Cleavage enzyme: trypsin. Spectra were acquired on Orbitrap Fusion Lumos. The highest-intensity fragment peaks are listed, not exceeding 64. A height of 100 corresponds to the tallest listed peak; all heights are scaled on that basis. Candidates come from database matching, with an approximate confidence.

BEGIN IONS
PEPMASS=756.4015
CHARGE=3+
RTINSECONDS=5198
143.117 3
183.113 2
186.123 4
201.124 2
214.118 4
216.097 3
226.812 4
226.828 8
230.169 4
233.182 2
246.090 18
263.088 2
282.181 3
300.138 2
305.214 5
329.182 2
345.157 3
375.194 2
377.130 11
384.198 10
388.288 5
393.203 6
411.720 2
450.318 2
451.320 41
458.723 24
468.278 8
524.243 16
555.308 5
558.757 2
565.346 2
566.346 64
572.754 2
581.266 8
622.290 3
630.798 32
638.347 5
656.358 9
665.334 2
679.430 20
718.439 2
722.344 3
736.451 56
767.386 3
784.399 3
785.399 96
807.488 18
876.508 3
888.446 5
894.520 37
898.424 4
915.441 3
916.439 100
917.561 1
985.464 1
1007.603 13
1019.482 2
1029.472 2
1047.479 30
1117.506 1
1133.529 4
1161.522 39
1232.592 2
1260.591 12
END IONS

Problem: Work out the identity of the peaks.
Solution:
ion	m/z
internal IS-18	183.113
internal NV-28	186.123
internal IS	201.124
internal NV	214.118
internal SAG	216.097
internal MN	246.090
internal MM	263.088
intact tag	305.214
internal ISAG	329.182
internal MNV	345.157
internal MMN	377.130
y1	451.320
b1	468.278
b2	555.308
y2	566.346
b3-18	638.347
b3	656.358
y3	679.430
y4-18	718.439
y4	736.451
b4-18	767.386
b4	785.399
y5	807.488
y6-18	876.508
a5	888.446
y6	894.520
b5-18	898.424
b5	916.439
y7	1007.603
a6	1019.482
b6-18	1029.472
b6	1047.479
a7	1133.529
b7	1161.522
a8	1232.592
b8	1260.591

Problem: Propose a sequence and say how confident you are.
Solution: (+304.21)-YSTEMMNVISAGLDK(+304.21), firm

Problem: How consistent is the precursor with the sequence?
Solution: With a calculated m/z of 756.4018, the error comes to -0.3 ppm.